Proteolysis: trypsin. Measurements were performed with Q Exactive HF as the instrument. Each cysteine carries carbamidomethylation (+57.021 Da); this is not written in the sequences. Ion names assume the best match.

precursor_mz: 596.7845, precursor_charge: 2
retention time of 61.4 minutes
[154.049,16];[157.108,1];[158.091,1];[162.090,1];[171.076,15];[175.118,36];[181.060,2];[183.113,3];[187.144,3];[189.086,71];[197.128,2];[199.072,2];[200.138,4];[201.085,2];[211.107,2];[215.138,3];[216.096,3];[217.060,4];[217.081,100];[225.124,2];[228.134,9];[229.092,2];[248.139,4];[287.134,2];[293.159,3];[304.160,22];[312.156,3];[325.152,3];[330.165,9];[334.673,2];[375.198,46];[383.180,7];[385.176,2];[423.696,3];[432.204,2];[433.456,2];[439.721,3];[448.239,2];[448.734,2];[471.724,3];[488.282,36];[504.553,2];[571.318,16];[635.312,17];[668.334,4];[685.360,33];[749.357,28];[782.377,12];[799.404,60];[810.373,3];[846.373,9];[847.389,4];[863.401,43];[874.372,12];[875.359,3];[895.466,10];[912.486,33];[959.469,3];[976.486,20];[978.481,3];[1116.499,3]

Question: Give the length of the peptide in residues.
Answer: Number of residues: 10.

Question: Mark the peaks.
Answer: {"175.118": "y1+ +R", "304.160": "y2+ +E", "375.198": "y3+ +A", "488.282": "y4+ +L", "635.312": "y5+ +M[+15.9949]", "749.357": "y6+ +N", "863.401": "y7+ +N", "432.204": "y7++", "976.486": "y8+ +L", "217.081": "b2+ +SE", "330.165": "b3+ +L", "157.108": "y1-H2O+", "158.091": "y1-NH3+", "287.134": "y2-NH3+", "571.318": "y5-CH4SO+", "685.360": "y6-CH4SO+", "799.404": "y7-CH4SO+", "846.373": "y7-NH3+", "912.486": "y8-CH4SO+", "199.072": "b2-H2O+", "312.156": "b3-H2O+", "189.086": "a2+", "200.138": "internal-LN-CO", "201.085": "internal-AE", "228.134": "internal-LN", "229.092": "internal-NN"}

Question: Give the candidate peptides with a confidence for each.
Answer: SELNNM[+15.9949]LAER
Certainty: firm